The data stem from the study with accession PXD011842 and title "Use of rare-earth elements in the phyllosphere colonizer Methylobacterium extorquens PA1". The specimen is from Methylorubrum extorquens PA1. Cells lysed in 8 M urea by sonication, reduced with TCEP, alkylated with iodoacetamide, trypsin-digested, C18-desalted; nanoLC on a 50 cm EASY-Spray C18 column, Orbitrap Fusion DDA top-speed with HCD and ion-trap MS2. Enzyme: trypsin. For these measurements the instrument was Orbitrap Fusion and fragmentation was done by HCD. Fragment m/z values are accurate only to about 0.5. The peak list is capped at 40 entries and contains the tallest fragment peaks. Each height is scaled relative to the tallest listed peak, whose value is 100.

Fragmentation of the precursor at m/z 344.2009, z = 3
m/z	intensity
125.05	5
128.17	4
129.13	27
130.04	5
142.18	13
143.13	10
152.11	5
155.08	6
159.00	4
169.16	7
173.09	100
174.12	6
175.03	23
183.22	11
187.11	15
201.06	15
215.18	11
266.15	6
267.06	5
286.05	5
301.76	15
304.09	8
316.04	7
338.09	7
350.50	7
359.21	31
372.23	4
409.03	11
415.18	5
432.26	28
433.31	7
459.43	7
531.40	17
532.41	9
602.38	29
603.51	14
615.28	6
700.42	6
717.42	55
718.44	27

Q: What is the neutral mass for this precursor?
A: 1029.581 Da, which is the difference m/z − 1.00728 multiplied by 3.

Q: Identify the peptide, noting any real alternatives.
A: LTVDAVKER, probability 99%

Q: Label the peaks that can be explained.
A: 175.03 [y1]; 304.09 [y2]; 432.26 [y3]; 531.40 [y4]; 266.15 [y4++]; 602.38 [y5]; 301.76 [y5++]; 717.42 [y6]; 359.21 [y6++]; 409.03 [y7++]; 459.43 [y8++]; 215.18 [b2]; 700.42 [y6-NH3]; 187.11 [a2]; 433.31 [y3 M+1]; 603.51 [y5 M+1]; 718.44 [y6 M+1]

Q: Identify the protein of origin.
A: Cyclic nucleotide-binding protein (BK022_21830, A0A1S1P1D7), residues 272 to 280 (not unique: other genes encoding it, 1).

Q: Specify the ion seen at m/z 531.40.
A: The peak at m/z 531.40 is the ion y4, which here means the last 4 residues (VKER), charge 1+.

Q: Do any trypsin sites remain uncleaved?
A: Missed cleavages: 1; C-terminal to K7.

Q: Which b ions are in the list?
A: b2.